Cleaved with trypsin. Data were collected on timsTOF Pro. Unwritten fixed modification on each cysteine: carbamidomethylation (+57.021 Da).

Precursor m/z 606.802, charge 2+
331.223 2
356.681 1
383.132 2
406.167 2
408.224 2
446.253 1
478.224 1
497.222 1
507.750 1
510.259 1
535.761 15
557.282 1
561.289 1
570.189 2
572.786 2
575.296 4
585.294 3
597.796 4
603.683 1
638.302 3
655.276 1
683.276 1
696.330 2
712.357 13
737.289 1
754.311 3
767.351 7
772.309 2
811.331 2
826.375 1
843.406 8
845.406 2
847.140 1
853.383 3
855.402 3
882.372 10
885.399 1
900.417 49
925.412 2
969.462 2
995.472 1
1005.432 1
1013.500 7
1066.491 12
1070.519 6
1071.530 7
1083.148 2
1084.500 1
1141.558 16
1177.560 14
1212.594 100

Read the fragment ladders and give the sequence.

The neutral mass of the precursor (m/z 606.802, 2+) is 1211.589 Da.

y ladder, read from the C-terminal end, beginning with water plus a proton (19.018):
y 446.253: +427.235 = unidentified residues
y 575.296: +129.043 = E
y 712.357: +137.061 = H
y 843.406: +131.049 = M
y 900.417: +57.011 = G
y 1013.500: +113.083 = L/I
y 1070.519: +57.019 = G
y 1141.558: +71.039 = A
From: last y ion; to: whole peptide (MH+); difference: 71.04 = A

From a start of one proton (1.007), the b ions read from the N-terminal end:
b 638.302: +637.295 = unidentified residues
b 767.351: +129.049 = E
b 882.372: +115.021 = D
b 1066.491: +184.119 = tentatively A + L/I, order unknown
From the final b ion to the whole peptide (MH+ minus water): 128.10 = K

Partial sequence: AAGLGMHED<184.119>K. L = Leu or Ile.

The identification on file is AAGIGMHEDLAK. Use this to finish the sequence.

184.119 = LA (calculated 184.121)
Its calculated mass is 1211.597 Da, and the precursor gives 1211.589.

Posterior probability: 0.99
Peak annotations: 446.253 = y4, 575.296 = y5, 712.357 = y6, 356.681 = y6 2+, 843.406 = y7, 900.417 = y8, 1013.500 = y9, 1070.519 = y10, 535.761 = y10 2+, 1141.558 = y11, 638.302 = b7, 767.351 = b8, 882.372 = b9, 1066.491 = b11, 557.282 = y5-H2O, 826.375 = y7-NH3, 597.796 = p-H2O 2+, 1212.594 = p, 1071.530 = y10 isotope